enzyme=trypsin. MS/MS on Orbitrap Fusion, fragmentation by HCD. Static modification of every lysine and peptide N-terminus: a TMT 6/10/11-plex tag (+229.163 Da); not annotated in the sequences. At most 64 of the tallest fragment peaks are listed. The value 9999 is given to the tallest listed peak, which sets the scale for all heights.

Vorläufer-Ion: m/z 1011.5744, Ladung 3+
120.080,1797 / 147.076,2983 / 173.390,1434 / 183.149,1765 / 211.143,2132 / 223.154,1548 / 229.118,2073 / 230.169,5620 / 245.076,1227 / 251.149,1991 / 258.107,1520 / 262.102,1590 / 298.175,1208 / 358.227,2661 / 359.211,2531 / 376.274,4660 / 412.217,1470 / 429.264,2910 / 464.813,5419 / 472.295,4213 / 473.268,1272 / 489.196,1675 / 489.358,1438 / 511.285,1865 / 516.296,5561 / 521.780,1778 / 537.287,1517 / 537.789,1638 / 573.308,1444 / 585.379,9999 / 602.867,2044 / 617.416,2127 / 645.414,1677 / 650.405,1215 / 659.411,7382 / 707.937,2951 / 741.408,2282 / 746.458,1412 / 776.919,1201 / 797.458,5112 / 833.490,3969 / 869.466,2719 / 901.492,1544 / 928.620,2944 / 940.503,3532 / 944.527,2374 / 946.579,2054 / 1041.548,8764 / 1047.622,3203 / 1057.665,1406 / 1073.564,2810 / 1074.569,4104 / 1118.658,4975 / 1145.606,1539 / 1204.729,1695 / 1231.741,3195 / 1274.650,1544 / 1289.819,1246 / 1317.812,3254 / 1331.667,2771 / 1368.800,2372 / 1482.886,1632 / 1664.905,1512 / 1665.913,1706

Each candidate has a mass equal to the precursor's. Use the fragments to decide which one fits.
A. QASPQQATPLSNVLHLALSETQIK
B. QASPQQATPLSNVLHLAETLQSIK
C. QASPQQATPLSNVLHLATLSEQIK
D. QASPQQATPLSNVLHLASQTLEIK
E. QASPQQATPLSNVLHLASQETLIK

Option C: QASPQQATPLSNVLHLATLSEQIK. Ion matches (b and y): 16 for A, 15 for B, 19 for C, 15 for D and 15 for E.

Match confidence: near certain, 99%
Matched peaks: y1 376.274 | y2 489.358 | y3 617.416 | y4 746.458 | y5 833.490 | y6 946.579 | y7 1047.622 | y8 1118.658 | y9 1231.741 | y10 1368.800 | b1 358.227 | b2 429.264 | b3 516.296 | b5 741.408 | b6 869.466 | b7 940.503 | b8 1041.548 | b14 1664.905 | b15 2+ 901.492 | int(PLS) 298.175 | int(PLSN) 412.217 | int(PLSNV) 511.285 | whole tag 230.169 | b14 isotope 1665.913